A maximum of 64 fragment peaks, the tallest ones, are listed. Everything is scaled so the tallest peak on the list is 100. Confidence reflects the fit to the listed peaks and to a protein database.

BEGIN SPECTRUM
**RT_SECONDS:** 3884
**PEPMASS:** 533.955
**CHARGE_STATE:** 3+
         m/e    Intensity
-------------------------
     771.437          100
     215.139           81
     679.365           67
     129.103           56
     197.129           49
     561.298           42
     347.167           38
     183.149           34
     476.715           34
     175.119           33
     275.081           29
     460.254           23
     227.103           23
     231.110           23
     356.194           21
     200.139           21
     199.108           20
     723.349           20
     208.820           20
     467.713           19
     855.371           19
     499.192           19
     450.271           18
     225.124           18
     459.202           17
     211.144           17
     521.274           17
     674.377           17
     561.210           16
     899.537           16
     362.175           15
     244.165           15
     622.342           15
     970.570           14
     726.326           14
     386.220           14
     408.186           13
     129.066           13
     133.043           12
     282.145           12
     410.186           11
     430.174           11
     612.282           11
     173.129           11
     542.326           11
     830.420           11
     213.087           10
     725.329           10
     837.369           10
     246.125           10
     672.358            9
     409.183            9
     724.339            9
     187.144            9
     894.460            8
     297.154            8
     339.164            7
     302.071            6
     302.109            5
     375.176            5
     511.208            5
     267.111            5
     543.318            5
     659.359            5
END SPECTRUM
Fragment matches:
175.119 y1 +R
347.167 y3 +GD
460.254 y4 +I
561.298 y5 +T
674.377 y6 +I
771.437 y7 +P
386.220 y7 2+
899.537 y8 +K
450.271 y8 2+
970.570 y9 +A
542.326 y10 2+ +I
622.342 y11 2+ +C(+57.02)
679.365 y13 2+ +GG
225.124 b2-H2O
282.145 b3-H2O
339.164 b4-H2O
499.192 b5-H2O
612.282 b6-H2O
215.139 a2
183.149 int(PI-CO)
200.139 int(AK)
211.144 int(PI)
275.081 int(GGC(+57.02))
133.043 immonium C(cam)
Candidate: EIGGC(+57.02)IAKPITIGDR
ID confidence: near certain
Mods: carbamidomethylation on C5
Calculated mass: 1598.8450 Da
Bond coverage: 11 of 14
Protein match: Acetyltransferase (BSQ49_03850, A0A3Q8CCR2)
Location: 122-136
Protein's organism: Liquorilactobacillus hordei
Observed mass: 1598.843 Da
Stretches of unproven order: E1-I2, G13-D14

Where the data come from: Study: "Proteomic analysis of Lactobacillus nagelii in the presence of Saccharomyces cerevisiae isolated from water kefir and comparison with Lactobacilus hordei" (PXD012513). Label-free proteomics of water kefir lactic acid bacteria (Lactobacillus nagelii and Lactobacillus hordei) grown alone or in co-culture with Saccharomyces cerevisiae, to predict metabolic exchange between bacteria and yeast. Cultures were grown in water kefir medium for 10 h in triplicate; this dataset holds a single-culture L. hordei run. The digest was prepared with trypsin. Fragmentation: HCD; instrument: Q Exactive HF.